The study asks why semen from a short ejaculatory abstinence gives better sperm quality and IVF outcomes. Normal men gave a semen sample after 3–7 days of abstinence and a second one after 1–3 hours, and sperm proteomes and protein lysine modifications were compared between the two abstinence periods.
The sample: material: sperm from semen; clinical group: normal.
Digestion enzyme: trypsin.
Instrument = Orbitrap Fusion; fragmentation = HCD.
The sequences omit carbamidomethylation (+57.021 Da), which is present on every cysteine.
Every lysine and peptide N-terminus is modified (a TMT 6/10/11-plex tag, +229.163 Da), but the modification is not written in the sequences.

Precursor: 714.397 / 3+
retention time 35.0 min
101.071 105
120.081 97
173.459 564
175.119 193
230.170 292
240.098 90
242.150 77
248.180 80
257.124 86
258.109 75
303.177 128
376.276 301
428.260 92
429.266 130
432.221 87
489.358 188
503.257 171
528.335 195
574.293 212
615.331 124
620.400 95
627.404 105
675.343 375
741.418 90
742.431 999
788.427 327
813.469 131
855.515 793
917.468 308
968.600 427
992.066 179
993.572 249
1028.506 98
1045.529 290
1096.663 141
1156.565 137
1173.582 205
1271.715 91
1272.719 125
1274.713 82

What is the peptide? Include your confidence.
{"AQVVDLLQQELTAAEQR": 0.99}

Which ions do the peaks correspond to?
742.431 b5, 855.515 b6, 968.600 b7, 675.343 y6, 788.427 y7, 917.468 y8, 230.170 intact tag, 1045.529 y9, 574.293 y5, 1173.582 y10, 528.335 b3, 175.119 y1, 503.257 y4, 1096.663 b8, 1156.565 y10-NH3, 429.266 b2, 303.177 y2, 627.404 b4, 101.071 imm. Q, 1028.506 y9-NH3, 240.098 internal-QE-H2O, 432.221 y3, 257.124 internal-QQ, 242.150 internal-LQ, 258.109 internal-QE